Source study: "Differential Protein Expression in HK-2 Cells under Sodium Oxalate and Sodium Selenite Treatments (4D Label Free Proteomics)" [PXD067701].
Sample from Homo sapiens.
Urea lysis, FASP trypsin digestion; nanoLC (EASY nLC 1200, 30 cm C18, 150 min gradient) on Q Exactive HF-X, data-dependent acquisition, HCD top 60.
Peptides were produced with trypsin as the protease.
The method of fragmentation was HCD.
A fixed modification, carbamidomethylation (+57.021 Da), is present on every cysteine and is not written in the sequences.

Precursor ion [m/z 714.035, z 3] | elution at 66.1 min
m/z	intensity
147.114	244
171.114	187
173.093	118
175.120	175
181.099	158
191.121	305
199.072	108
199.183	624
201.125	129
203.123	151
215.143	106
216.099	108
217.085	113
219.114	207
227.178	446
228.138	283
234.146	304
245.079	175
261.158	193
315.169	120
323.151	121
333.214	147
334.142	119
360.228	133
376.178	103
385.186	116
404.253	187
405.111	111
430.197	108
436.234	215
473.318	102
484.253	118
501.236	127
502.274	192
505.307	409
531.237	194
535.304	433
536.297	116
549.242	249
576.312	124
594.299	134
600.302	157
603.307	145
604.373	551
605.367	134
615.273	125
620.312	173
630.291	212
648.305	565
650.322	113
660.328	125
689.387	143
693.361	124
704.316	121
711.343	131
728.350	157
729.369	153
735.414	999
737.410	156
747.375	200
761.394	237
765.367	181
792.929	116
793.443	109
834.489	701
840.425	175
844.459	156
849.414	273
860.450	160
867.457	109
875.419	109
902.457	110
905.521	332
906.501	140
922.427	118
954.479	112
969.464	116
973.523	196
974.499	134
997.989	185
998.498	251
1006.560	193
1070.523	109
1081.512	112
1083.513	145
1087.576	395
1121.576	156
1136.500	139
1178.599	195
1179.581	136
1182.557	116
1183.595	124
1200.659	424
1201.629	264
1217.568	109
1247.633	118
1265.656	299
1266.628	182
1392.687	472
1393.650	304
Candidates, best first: {"FADGSAVVQSGDTAVMVTAVSK": "secure"}
Chemical formula: C91H150N24O33S | Theoretical neutral mass: 2139.0518 Da | Backbone bonds with an ion: 18 of 21 | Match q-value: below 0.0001 | Source protein: Polyribonucleotide nucleotidyltransferase 1, mitochondrial (PNPT1, Q8TCS8) | Location: 66-87 | Taxon: Homo sapiens | Order taken from the database: F1-A2, G4-A6
Fragment annotation: 147.11 [y1], 234.15 [y2], 333.21 [y3], 404.25 [y4], 505.31 [y5], 604.37 [y6], 735.41 [y7], 834.49 [y8], 905.52 [y9], 1006.56 [y10], 1121.58 [y11], 1178.60 [y12], 1265.66 [y13], 219.11 [b2], 334.14 [b3], 549.24 [b6], 648.31 [b7], 747.38 [b8], 875.42 [b9], 1247.63 [y13-H2O], 630.29 [b7-H2O], 729.37 [b8-H2O], 1217.57 [b13-H2O], 191.12 [a2], 620.31 [a7], 216.10 [internal GSA], 315.17 [internal VQS]